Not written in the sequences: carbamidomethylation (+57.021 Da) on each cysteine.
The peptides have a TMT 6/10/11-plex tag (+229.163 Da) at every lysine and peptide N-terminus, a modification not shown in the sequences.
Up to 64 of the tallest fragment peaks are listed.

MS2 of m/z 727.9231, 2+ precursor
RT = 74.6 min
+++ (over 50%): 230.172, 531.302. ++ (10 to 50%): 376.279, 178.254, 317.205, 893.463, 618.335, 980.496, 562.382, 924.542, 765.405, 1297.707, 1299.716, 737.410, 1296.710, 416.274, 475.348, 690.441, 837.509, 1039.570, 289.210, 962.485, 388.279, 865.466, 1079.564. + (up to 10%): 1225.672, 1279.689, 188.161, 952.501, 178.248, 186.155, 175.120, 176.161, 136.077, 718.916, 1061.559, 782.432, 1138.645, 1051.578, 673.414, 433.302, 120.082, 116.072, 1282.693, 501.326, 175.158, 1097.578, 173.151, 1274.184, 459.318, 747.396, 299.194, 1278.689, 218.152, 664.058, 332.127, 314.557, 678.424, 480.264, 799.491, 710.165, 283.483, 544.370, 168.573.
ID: SVDSFQSVK (confidence 99%)
Mods: only the fixed ones
Mass error: +9.2 ppm
Share of listed intensity explained: 70%
Bonds covered: 8 of 8
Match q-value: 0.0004
Protein: Putative cell wall binding repeat 2-containing protein (Dhaf_2312, B8FTA9)
Species: Desulfitobacterium hafniense
Neutral mass: 1453.832 Da
Stretches of unproven order: none
Interpreted peaks: 120.082 (immonium F) | 230.172 (cleaved tag) | 289.210 (a(1)) | 317.205 (b(1)) | 376.279 (y(1)) | 388.279 (a(2)) | 416.274 (b(2)) | 475.348 (y(2)) | 531.302 (b(3)) | 544.370 (y(3)-H2O) | 562.382 (y(3)) | 618.335 (b(4)) | 673.414 (y(4)-NH3) | 690.441 (y(4)) | 718.916 (precursor-H2O++) | 737.410 (a(5)) | 747.396 (b(5)-H2O) | 765.405 (b(5)) | 837.509 (y(5)) | 865.466 (a(6)) | 893.463 (b(6)) | 924.542 (y(6)) | 952.501 (a(7)) | 962.485 (b(7)-H2O) | 980.496 (b(7)) | 1039.570 (y(7)) | 1051.578 (a(8)) | 1061.559 (b(8)-H2O) | 1079.564 (b(8)) | 1138.645 (y(8))

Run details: Organism(s): Desulfitobacterium hafniense DCB-2. The sample: strain: DCB-2; material: cells; extract: OFF-Gel peptide fraction; fraction: 06. Proteolysis: trypsin. The fragmentation method was HCD, and the measurements were made on Orbitrap Fusion Lumos.